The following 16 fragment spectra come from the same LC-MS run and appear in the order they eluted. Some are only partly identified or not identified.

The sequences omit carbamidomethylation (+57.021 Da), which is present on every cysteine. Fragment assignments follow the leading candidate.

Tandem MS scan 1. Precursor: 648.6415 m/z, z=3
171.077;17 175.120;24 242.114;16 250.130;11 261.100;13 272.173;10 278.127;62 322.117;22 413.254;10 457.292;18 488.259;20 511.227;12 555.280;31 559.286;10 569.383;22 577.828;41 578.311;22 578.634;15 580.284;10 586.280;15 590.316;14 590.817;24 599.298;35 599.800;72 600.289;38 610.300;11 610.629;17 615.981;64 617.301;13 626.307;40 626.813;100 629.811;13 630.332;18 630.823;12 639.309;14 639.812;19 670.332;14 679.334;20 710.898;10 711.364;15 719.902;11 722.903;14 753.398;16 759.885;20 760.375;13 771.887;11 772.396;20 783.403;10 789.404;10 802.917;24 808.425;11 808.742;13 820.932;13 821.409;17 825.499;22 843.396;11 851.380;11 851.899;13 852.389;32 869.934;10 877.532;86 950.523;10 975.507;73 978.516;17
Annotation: 175.120: y1+; 457.292: y4+; 825.499: y8+; 413.254: y8++; 679.334: y12++; 771.887: y14++; 851.899: y15++; 171.077: b2+; 242.114: b3+; 722.903: y14-H3PO4++; 802.917: y15-H3PO4++; 843.396: y15-NH3++; 511.227: b10-H3PO4++; 615.981: prec-H3PO4+++
Peptide call: [Acetyl]-AGACGKPHMS[Phospho]PASLPGKR
Est. probability: 90%
Calculated monoisotopic mass: 1942.8907 Da
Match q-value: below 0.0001
Taxon: Mus musculus
Residues whose order the peaks leave open: A1-G2, G5-K6, P7-S10, P11-L14, P15-K17

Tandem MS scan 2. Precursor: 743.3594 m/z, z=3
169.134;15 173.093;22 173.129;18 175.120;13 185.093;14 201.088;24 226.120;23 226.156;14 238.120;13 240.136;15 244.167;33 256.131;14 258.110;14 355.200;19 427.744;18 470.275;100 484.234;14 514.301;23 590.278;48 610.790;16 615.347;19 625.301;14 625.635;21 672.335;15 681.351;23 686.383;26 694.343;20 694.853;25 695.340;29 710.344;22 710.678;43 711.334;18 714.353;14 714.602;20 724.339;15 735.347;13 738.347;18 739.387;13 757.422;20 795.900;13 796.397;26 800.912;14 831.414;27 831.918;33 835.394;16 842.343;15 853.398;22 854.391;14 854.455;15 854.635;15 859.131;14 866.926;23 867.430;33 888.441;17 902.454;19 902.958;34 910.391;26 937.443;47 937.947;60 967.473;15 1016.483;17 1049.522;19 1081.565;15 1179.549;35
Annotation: 175.120: y1+; 470.275: y4+; 967.473: y8+; 484.234: y8++; 1179.549: y10+; 590.278: y10++; 937.443: y17++; 1016.483: y19++; 710.344: y20+++; 355.200: b4+; 853.398: b9+; 1049.522: b11+; 1081.565: y10-H3PO4+; 888.441: y17-H3PO4++; 835.394: b9-H2O+; 169.134: a2+; 226.120: int(APG); 238.120: int(PSA-H2O); 256.131: int(PSA); 710.678: y20+++ isotope; 937.947: y17++ isotope
Peptide call: VPSAPGQESPVPDTKS[Phospho]TPPTR
Est. probability: 40%
Also possible: VPSAPGQESPVPDTKST[Phospho]PPTR, probability 35%; VPSAPGQESPVPDT[Phospho]KSTPPTR, probability 15%
Taxon: Mus musculus

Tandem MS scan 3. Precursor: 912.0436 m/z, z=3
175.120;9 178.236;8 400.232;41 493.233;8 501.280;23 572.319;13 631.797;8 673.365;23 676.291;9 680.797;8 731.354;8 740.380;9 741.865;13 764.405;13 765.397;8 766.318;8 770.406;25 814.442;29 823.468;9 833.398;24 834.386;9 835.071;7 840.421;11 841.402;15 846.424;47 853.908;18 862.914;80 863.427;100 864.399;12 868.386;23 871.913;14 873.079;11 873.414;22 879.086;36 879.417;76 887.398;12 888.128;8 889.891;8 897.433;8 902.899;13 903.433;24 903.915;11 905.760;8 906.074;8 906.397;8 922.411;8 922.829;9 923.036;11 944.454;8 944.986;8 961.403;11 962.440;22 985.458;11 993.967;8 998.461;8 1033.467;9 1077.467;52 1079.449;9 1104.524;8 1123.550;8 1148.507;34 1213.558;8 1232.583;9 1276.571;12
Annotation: 175.120: y1+; 400.232: y3+; 501.280: y4+; 572.319: y5+; 673.365: y6+; 833.398: y7+; 962.440: y8+; 1077.467: y9+; 1148.507: y10+; 1276.571: y11+; 676.291: b6+; 680.797: b13-H3PO4++
Peptide call: SGT[Phospho]PPRPGS[Phospho]VTNM[Oxidation]QADECTATPQR
Est. probability: 45%
Also possible: S[Phospho]GT[Phospho]PPRPGSVTNM[Oxidation]QADECTATPQR, probability 25%; S[Phospho]GTPPRPGS[Phospho]VTNM[Oxidation]QADECTATPQR, probability 20%; SGT[Phospho]PPRPGSVT[Phospho]NM[Oxidation]QADECTATPQR, probability 5%
Taxon: Mus musculus

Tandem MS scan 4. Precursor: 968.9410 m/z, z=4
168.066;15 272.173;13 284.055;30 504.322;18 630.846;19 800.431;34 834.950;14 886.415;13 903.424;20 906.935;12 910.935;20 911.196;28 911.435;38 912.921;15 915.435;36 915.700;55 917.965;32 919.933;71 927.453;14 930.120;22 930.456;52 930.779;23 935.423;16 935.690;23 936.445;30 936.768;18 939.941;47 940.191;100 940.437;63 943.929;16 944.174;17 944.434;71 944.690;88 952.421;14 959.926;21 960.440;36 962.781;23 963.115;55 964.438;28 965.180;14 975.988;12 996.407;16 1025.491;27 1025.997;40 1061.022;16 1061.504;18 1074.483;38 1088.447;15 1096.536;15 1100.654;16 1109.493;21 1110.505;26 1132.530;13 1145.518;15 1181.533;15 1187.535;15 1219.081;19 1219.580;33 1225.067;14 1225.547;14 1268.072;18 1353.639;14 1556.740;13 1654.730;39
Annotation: 504.322: y4+; 1100.654: y9+; 630.846: y10++; 800.431: y13++; 927.453: y15++; 975.988: y16++; 1225.547: y32+++; 996.407: b10+; 1109.493: b11+; 834.950: y14-H3PO4++; 1219.580: b12-H2O+; 1088.447: b21-H3PO4++; 964.438: prec-H2O++++; 1110.505: b11+ isotope
Peptide call: TPDGGHSSQEIKSETS[Phospho]SNPSS[Phospho]PEICPNKEKPFIK
Est. probability: 30%
Also possible: TPDGGHSSQEIKS[Phospho]ETSSNPSS[Phospho]PEICPNKEKPFIK, probability 25%; TPDGGHSSQEIKSETSS[Phospho]NPSS[Phospho]PEICPNKEKPFIK, probability 15%; TPDGGHSSQEIKSET[Phospho]SSNPSS[Phospho]PEICPNKEKPFIK, probability 10%
Taxon: Mus musculus

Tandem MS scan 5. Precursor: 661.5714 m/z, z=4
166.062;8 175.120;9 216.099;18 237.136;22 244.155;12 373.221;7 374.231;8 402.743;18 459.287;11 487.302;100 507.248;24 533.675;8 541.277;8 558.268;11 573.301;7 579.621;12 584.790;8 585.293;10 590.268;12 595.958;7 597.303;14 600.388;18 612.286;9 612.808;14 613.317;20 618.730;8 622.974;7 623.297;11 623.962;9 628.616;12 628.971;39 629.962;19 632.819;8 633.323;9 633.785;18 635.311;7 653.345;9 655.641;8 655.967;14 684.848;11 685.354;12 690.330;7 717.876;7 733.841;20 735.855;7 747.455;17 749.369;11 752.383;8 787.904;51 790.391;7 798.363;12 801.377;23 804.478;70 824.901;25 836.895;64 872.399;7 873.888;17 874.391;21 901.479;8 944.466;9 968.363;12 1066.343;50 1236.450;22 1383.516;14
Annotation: 175.120: y1+; 373.221: y3+; 590.268: y10++; 633.785: y11++; 690.330: y12++; 733.841: y13++; 798.363: y14++; 901.479: b8+; 632.819: b11++; 824.901: b15++; 541.277: y10-H3PO4++; 584.790: y11-H3PO4++; 684.848: y13-H3PO4++; 749.369: y14-H3PO4++; 585.293: y11-H3PO4++ isotope; 633.323: b11++ isotope; 685.354: y13-H3PO4++ isotope
Peptide call: RKLEESASFESLSPSSRPDS[Phospho]PTR
Est. probability: 60%
Also possible: RKLEESASFESLSPS[Phospho]SRPDSPTR, probability 15%; RKLEESASFESLSPSS[Phospho]RPDSPTR, probability 15%
Taxon: Mus musculus

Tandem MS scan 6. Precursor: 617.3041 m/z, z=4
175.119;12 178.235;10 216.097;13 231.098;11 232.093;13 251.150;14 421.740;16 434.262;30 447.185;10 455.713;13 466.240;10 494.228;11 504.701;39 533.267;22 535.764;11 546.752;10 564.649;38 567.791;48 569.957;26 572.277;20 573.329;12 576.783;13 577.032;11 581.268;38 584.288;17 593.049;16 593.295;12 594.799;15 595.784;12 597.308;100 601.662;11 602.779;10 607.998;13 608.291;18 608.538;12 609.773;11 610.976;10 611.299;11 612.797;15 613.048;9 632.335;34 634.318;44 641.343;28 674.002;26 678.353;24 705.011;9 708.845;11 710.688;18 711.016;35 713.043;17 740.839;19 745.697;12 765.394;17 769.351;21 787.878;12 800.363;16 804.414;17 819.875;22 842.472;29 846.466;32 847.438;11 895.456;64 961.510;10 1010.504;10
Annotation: 175.119: y1+; 434.262: y7++; 765.394: y12++; 895.456: y14++; 597.308: y14+++; 1010.504: y16++; 674.002: y16+++; 745.697: y18+++; 232.093: b3+; 447.185: b5+; 846.466: y14-H3PO4++; 961.510: y16-H3PO4++; 612.797: prec-H2O++++; 613.048: prec-NH3++++
Peptide call: SGSSQTEPYLERPS[Phospho]PTRPLQR
Est. probability: 90%
Calculated monoisotopic mass: 2465.1700 Da
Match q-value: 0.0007
Taxon: Mus musculus
Residues whose order the peaks leave open: S1-S3, S4-Q5, T6-E7, P8-Y9, L10-S14, P15-Q20

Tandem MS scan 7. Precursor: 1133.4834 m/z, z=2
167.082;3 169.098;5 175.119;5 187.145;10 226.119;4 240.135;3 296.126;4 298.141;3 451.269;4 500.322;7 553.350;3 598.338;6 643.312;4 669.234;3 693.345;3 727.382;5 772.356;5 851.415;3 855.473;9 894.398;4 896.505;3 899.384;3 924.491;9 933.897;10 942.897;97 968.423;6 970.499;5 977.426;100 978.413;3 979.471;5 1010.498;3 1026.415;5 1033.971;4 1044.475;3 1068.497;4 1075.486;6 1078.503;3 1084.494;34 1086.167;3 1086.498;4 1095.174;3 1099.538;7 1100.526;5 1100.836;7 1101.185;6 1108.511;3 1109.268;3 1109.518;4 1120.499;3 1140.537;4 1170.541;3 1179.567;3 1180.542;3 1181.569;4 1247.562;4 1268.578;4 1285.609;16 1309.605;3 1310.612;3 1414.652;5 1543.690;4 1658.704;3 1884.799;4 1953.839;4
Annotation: 175.119: y1+; 451.269: y3+; 598.338: y4+; 727.382: y5+; 855.473: y6+; 970.499: y7+; 1099.538: y8+; 1285.609: y10+; 643.312: y10++; 1414.652: y11+; 1543.690: y12+; 772.356: y12++; 1658.704: y13+; 894.398: y14++; 1026.415: y16++; 1268.578: y10-NH3+; 1953.839: y16-H3PO4+; 977.426: y16-H3PO4++; 1033.971: y17-H3PO4++; 187.145: a2+; 1084.494: prec-H3PO4++
Peptide call: TLPS[Phospho]EDEEGEEDKEFYLR
Est. probability: 98%
Calculated monoisotopic mass: 2264.9362 Da
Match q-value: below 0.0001
Taxon: Mus musculus
Residues whose order the peaks leave open: T1-L2, P3-S4, G9-E10, Y16-L17

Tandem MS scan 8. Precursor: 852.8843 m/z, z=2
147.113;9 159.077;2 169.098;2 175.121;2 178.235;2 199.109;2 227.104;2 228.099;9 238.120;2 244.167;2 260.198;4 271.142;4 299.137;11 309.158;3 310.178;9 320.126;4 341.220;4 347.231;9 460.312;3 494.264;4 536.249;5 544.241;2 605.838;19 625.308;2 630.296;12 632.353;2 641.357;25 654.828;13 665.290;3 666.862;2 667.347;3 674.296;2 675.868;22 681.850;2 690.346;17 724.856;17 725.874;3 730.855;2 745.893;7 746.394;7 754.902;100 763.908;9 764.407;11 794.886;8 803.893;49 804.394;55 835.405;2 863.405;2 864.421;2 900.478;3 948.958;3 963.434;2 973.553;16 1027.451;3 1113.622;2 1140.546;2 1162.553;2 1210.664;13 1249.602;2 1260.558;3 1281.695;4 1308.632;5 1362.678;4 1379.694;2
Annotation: 147.113: y1+; 260.198: y2+; 347.231: y3+; 460.312: y4+; 973.553: y8+; 1140.546: y9+; 1308.632: y11+; 654.828: y11++; 1379.694: y12+; 690.346: y12++; 159.077: b2+; 1113.622: y10-H3PO4+; 1210.664: y11-H3PO4+; 605.838: y11-H3PO4++; 1281.695: y12-H3PO4+; 641.357: y12-H3PO4++; 724.856: y13-H3PO4++; 228.099: b3-H3PO4+; 299.137: b4-H3PO4+; 1260.558: b12-H3PO4+; 674.296: b13-H3PO4++; 803.893: prec-H3PO4++; 169.098: int(AP); 804.394: prec-H3PO4++ isotope
Peptide call: SAS[Phospho]APAS[Phospho]PREMISLK
Est. probability: 98%
Calculated monoisotopic mass: 1703.7355 Da
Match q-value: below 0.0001
Taxon: Mus musculus
Residues whose order the peaks leave open: S1-A2, P5-A6, P8-M11

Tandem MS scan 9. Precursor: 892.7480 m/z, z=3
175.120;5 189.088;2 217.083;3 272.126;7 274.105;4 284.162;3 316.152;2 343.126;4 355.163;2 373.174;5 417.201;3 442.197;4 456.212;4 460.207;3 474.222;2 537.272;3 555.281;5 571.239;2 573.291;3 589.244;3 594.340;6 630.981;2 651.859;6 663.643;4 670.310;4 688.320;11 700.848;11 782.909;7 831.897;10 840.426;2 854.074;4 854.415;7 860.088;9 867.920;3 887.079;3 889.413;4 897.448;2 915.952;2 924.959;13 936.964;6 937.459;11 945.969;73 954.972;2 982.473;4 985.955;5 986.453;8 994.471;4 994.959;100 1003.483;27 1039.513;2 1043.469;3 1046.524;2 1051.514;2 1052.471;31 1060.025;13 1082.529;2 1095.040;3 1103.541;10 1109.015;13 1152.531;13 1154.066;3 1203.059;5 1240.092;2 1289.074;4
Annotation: 175.120: y1+; 700.848: y12++; 831.897: y14++; 889.413: y15++; 994.959: y17++; 1052.471: y18++; 1109.015: y19++; 1152.531: y20++; 1203.059: y21++; 1289.074: y23++; 272.126: b3+; 373.174: b4+; 460.207: b5+; 573.291: b6+; 688.320: b7+; 651.859: y12-H3PO4++; 782.909: y14-H3PO4++; 840.426: y15-H3PO4++; 897.448: y16-H3PO4++; 945.969: y17-H3PO4++; 985.955: y17-H2O++; 986.453: y17-NH3++; 1003.483: y18-H3PO4++; 1043.469: y18-H2O++; 1060.025: y19-H3PO4++; 1103.541: y20-H3PO4++; 1154.066: y21-H3PO4++; 1240.092: y23-H3PO4++; 355.163: b4-H2O+; 442.197: b5-H2O+; 555.281: b6-H2O+; 670.310: b7-H2O+; 860.088: prec-H3PO4+++; 189.088: int(TS); 217.083: int(DT); 274.105: int(GDT); 316.152: int(SLD); 417.201: int(DTSL)
Peptide call: VGDTSLDPNDFDFTVTGRGS[Phospho]PSRR
Est. probability: 60%
Also possible: VGDTSLDPNDFDFTVTGRGSPS[Phospho]RR, probability 20%

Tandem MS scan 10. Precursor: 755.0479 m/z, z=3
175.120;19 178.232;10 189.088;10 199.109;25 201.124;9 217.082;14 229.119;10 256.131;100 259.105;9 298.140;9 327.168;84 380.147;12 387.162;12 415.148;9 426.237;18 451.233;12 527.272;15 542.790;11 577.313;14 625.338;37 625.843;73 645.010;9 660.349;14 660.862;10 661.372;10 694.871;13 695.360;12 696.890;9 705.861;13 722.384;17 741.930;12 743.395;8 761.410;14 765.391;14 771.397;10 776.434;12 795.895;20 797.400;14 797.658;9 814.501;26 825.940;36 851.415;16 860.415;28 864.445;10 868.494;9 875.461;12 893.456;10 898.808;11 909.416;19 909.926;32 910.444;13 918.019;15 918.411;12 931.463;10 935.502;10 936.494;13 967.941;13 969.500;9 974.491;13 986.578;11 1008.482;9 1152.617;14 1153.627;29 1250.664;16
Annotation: 175.120: y1+; 814.501: y7+; 986.578: y9+; 741.930: y14++; 868.494: y8-NH3+; 776.434: y15-H3PO4++; 918.019: y18-H3PO4++; 722.384: prec-H3PO4+++
Peptide call: ENSPSVS[Phospho]PTANITAPFGLKPR
Est. probability: 85%
Calculated monoisotopic mass: 2262.1046 Da
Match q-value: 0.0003
Taxon: Mus musculus
Residues whose order the peaks leave open: E1-S7, P8-I12, T13-A14, P15-P20

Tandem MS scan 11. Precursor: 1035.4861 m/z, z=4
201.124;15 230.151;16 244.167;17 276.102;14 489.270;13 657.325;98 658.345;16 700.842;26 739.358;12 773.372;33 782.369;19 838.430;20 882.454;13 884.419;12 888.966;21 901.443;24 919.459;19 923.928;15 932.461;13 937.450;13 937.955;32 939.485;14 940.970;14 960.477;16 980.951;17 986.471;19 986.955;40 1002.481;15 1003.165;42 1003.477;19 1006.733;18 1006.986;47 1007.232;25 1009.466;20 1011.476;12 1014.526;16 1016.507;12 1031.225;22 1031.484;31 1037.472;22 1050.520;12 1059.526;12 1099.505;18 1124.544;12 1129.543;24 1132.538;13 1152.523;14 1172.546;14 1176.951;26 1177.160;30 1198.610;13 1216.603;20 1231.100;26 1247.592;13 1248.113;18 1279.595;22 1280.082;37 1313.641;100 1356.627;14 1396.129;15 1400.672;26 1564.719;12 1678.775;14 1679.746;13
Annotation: 658.345: y6+; 773.372: y7+; 901.443: y8+; 1014.526: y9+; 1129.543: y10+; 1216.603: y11+; 1313.641: y12+; 657.325: y12++; 1400.672: y13+; 700.842: y13++; 782.369: y14++; 1678.775: y15+; 937.450: y35++++; 1231.100: b23++; 884.419: y8-NH3+; 986.471: b10-H3PO4+; 923.928: b17-NH3++; 980.951: b18-NH3++; 1009.466: b19-NH3++; 1132.538: b22-H3PO4++; 1172.546: b22-H2O++; 1279.595: b24-H2O++; 1280.082: b24-NH3++; 1031.225: prec-NH3++++; 201.124: int(SL); 1031.484: prec-NH3++++ isotope
Peptide call: QS[Phospho]PDHPTLGASVLHITENGPTEVDYSPSDIQDSSLSHK
Est. probability: 65%
Also possible: QSPDHPT[Phospho]LGASVLHITENGPTEVDYSPSDIQDSSLSHK, probability 10%; QSPDHPTLGAS[Phospho]VLHITENGPTEVDYSPSDIQDSSLSHK, probability 10%
Taxon: Mus musculus

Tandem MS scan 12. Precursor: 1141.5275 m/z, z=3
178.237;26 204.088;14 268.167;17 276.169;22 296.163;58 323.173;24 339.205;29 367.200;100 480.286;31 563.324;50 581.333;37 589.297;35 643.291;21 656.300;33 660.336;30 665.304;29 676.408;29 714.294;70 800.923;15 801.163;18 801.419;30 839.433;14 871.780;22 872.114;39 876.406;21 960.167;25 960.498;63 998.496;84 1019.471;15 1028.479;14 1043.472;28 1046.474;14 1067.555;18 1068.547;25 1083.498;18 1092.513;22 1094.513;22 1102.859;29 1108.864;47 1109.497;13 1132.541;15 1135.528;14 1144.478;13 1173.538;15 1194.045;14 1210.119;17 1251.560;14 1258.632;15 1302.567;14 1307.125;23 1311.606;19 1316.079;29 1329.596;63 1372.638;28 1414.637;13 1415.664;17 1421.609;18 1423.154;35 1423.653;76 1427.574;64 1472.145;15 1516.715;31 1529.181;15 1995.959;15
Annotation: 276.169: y2+; 589.297: y5+; 660.336: y6+; 876.406: y8+; 1427.574: y13+; 714.294: y13++; 1421.609: y25++; 1472.145: y26++; 296.163: b3+; 367.200: b4+; 480.286: b5+; 581.333: b6+; 998.496: b18++; 1046.474: y10-H3PO4+; 1329.596: y13-H3PO4+; 665.304: y13-H3PO4++; 1194.045: y22-H3PO4++; 1251.560: y23-H3PO4++; 1316.079: y24-H3PO4++; 1372.638: y25-H3PO4++; 1423.154: y26-H3PO4++; 563.324: b6-H2O+; 676.408: b7-H2O+; 268.167: a3+; 339.205: a4+; 1108.864: prec-H3PO4+++; 1135.528: prec-H2O+++; 1423.653: y26-H3PO4++ isotope
Peptide call: [Gln->pyro-Glu]-QLAALTLEDEEEVKKEADPGETS[Phospho]SEAPSETR
Est. probability: 65%
Also possible: [Gln->pyro-Glu]-QLAALTLEDEEEVKKEADPGET[Phospho]SSEAPSETR, probability 15%; [Gln->pyro-Glu]-QLAALTLEDEEEVKKEADPGETSS[Phospho]EAPSETR, probability 5%

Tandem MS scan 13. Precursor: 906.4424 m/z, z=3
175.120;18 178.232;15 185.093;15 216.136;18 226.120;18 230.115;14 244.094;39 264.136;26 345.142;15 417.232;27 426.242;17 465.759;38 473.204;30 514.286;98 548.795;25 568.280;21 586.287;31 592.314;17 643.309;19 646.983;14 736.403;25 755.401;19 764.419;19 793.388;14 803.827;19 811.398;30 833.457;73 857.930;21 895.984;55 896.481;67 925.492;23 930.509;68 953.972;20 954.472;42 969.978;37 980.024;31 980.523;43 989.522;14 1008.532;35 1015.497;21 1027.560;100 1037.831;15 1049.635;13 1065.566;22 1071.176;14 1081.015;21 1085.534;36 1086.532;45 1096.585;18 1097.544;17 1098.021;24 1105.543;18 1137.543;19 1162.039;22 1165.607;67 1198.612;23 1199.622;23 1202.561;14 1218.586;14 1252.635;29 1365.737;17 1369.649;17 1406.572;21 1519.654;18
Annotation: 175.120: y1+; 736.403: y6+; 833.457: y7+; 417.232: y7++; 930.509: y8+; 465.759: y8++; 1027.560: y9+; 514.286: y9++; 953.972: y18++; 244.094: b2+; 345.142: b3+; 473.204: b5+; 586.287: b6+; 643.309: b7+; 811.398: b9+; 1096.585: y10-H3PO4+; 548.795: y10-H3PO4++; 592.314: y11-H3PO4++; 568.280: b6-H2O+; 793.388: b9-H2O+; 1105.543: b13-H2O+; 185.093: int(PS); 226.120: int(GPA); 230.115: int(QT); 954.472: y18++ isotope
Peptide call: DQTGALGPAPGASILSSS[Phospho]PPPPSTLYR
Est. probability: 85%
Calculated monoisotopic mass: 2716.3109 Da
Taxon: Mus musculus
Residues whose order the peaks leave open: D1-Q2, G4-A5, P8-A9, P10-S18, P22-Y26

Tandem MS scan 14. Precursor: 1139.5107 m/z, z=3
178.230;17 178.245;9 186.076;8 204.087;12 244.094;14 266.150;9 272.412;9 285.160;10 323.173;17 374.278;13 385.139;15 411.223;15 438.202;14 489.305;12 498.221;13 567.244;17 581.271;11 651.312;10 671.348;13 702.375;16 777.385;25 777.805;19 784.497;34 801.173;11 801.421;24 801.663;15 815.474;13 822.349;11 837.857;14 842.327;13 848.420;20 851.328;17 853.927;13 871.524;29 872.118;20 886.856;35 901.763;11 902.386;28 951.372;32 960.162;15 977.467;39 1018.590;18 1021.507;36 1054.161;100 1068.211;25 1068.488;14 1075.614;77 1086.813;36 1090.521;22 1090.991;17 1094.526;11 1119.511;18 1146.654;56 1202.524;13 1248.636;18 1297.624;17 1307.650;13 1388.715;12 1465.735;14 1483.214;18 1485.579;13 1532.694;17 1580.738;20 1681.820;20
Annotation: 374.278: y3+; 489.305: y4+; 784.497: y7+; 871.524: y8+; 1018.590: y9+; 1075.614: y10+; 1146.654: y11+; 1090.991: y19++; 1532.694: y28++; 822.349: b9+; 977.467: y18-H3PO4++; 1297.624: y24-H3PO4++; 1580.738: y30-H3PO4++; 244.094: int(AGD); 266.150: int(APP); 323.173: int(PPAG); 411.223: int(EPLA); 438.202: int(PPAGD); 567.244: int(PPAGDE)
Peptide call: SAPPAGDEPLAETES[Phospho]ES[Phospho]EAELAGFSPVVDVKK
Est. probability: 80%

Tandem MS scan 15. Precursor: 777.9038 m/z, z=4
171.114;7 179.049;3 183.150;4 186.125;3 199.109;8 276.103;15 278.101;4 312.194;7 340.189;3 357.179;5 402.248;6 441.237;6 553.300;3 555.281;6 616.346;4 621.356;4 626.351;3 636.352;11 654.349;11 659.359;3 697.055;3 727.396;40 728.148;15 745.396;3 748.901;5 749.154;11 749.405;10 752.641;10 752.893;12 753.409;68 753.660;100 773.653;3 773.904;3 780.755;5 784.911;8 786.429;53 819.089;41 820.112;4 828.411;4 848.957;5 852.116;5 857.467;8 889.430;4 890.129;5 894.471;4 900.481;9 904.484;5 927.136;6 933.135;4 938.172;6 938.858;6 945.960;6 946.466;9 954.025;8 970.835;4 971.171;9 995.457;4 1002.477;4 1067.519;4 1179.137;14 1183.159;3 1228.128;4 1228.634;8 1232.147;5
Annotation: 402.248: y3+; 616.346: y5+; 621.356: y10++; 727.396: y12++; 784.911: y13++; 848.957: y14++; 954.025: y16++; 636.352: y16+++; 1228.128: y21++; 819.089: y21+++; 852.116: y22+++; 890.129: y23+++; 933.135: y24+++; 970.835: y25+++; 752.641: y26++++; 199.109: b2+; 312.194: b3+; 441.237: b4+; 555.281: b5+; 654.349: b6+; 828.411: b15++; 1179.137: y21-H3PO4++; 171.114: a2+; 626.351: a6+; 753.409: prec-H3PO4++++; 773.653: prec-NH3++++; 340.189: int(PLE); 357.179: int(LEN); 553.300: int(PLENV); 752.893: y26++++ isotope; 753.660: prec-H3PO4++++ isotope; 773.904: prec-NH3++++ isotope; 971.171: y25+++ isotope; 1228.634: y21++ isotope
Peptide call: TPLENVPGNLS[Phospho]PIKDPDRLLQDVDINR
Est. probability: 90%
Calculated monoisotopic mass: 3107.5652 Da
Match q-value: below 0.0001
Taxon: Mus musculus
Residues whose order the peaks leave open: P7-S11, P12-I13, P16-D17, R18-D22, V23-D24, I25-R27

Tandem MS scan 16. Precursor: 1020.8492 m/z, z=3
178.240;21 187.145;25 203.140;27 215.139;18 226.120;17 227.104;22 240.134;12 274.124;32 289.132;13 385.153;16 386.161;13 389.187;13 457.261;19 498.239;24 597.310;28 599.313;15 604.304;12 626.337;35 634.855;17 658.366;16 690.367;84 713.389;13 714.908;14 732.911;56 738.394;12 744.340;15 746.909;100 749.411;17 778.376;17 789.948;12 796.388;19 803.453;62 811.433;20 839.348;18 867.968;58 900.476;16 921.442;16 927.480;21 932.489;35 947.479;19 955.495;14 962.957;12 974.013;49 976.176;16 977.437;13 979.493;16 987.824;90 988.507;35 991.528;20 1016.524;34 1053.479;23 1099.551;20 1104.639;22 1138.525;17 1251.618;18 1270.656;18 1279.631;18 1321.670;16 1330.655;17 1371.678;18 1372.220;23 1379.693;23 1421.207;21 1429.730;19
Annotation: 203.140: y2+; 1016.524: y9+; 274.124: b2+; 749.411: b6+; 991.528: b8+; 1104.639: b9+; 626.337: b10++; 690.367: b11++; 746.909: b12++; 803.453: b13++; 867.968: b14++; 932.489: b15++; 1099.551: y10-H3PO4+; 738.394: b12-NH3++; 974.013: b16-H3PO4++; 187.145: int(TI-CO); 215.139: int(TI); 227.104: int(PE); 289.132: int(CK); 389.187: int(IM[Oxidation]Q)
Peptide call: ICKPLHELIM[Oxidation]QLLEET[Phospho]PEEKQTTIA
Est. probability: 98%
Calculated monoisotopic mass: 3059.4960 Da
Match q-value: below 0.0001
Taxon: Mus musculus
Residues whose order the peaks leave open: I1-C2, K3-H6, E7-L8, P17-T23, I24-A25

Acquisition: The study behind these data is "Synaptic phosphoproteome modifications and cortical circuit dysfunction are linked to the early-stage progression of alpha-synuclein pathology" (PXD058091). The sample comes from Mus musculus. Recorded for this sample: strain: C57; material: sensorimotor cortex homogenate; treatment: alpha-synuclein preformed fibrils; time: 3 months post-injection; extract: phosphopeptide enrichment (PolyMAC). Proteolysis was carried out with trypsin. Tandem mass spectra were obtained on Orbitrap Fusion Lumos by means of HCD fragmentation.